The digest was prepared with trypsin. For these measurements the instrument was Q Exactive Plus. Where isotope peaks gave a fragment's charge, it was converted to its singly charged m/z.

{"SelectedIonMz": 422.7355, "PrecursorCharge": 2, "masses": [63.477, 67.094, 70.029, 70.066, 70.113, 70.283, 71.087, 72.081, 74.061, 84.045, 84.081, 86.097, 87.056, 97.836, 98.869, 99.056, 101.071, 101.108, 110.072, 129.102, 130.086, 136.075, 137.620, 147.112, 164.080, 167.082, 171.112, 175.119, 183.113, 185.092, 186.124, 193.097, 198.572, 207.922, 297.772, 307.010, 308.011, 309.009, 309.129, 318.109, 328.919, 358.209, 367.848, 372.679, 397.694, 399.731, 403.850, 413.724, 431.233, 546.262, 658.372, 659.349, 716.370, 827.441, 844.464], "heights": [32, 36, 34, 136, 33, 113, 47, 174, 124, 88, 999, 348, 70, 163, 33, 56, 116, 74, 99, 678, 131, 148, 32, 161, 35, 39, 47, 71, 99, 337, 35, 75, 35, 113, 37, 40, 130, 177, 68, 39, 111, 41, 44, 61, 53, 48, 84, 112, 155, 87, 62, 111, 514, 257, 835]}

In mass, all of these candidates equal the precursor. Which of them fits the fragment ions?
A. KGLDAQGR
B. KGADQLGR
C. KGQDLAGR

KGLDAQGR, candidate A. Match counts for b and y ions: 6 for A, 4 for B and 4 for C.

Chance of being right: 99%
Ions assigned: 84.081: Imm-K-NH3 | 844.464: p | 716.370: y7 | 86.097: Imm-L/I | 431.233: y4 | 101.071: Imm-Q | 659.349: y6 | 84.045: Imm-Q-NH3 | 546.262: y5 | 101.108: a1 | 175.119: y1 | 186.124: b2